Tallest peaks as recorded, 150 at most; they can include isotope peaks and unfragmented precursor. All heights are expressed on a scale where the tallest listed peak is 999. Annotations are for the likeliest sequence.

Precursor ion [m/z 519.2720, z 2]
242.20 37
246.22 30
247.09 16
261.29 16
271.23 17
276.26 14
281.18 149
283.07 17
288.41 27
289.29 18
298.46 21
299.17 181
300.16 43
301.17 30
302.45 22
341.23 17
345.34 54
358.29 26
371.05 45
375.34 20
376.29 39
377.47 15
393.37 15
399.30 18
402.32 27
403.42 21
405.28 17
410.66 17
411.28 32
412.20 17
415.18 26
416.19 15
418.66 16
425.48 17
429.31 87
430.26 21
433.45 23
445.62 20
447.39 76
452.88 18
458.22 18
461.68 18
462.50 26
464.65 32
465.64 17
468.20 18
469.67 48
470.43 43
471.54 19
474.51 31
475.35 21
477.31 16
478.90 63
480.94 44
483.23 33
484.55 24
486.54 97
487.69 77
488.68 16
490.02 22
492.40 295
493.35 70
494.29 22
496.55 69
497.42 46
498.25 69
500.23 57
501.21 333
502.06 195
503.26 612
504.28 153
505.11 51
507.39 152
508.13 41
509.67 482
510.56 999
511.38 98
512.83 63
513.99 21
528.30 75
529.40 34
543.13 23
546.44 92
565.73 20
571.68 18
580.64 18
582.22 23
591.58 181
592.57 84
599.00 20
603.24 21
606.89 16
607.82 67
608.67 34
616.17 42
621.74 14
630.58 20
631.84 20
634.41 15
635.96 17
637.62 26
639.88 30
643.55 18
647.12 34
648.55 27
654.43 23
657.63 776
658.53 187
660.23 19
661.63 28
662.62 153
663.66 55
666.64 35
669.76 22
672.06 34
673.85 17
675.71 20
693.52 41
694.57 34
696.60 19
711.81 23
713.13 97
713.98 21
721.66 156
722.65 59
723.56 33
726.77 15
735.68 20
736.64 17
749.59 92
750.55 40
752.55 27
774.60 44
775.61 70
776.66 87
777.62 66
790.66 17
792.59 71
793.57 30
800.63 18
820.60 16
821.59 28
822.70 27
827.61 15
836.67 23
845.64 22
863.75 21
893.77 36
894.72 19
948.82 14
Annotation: 345.34 y3 +VAR, 492.40 y4 +F, 591.58 y5 +V, 662.62 y6 +A, 749.59 y7 +S, 836.67 y8 +S, 376.29 b5, 447.39 b6 +A, 546.44 b7 +V, 693.52 b8 +F, 792.59 b9 +V, 358.29 b5-H2O, 429.31 b6-H2O, 510.56 precursor-H2O^2+, 430.26 b6-H2O isotope, 493.35 y4 isotope, 592.57 y5 isotope, 663.66 y6 isotope, 750.55 y7 isotope, 793.57 b9 isotope
Rank 1: GSGSSAVFVAR (confident, 99%)
Formula: C44H72N14O15
Mass error: -0.7 ppm
Explained intensity: 27%
Cleavages seen: 7 of 10
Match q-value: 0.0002
Observed mass: 1036.529 Da

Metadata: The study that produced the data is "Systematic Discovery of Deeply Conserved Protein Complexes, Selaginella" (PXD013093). Species of origin: Selaginella moellendorffii. Conditions of this sample: run type: fraction series; material: green tissue; extract: native protein extract, size exclusion chromatography; fraction: SEC fraction 06. The digestion used trypsin. Instrument = Orbitrap Fusion Lumos. Expect fragment mass errors of up to 0.5 m/z.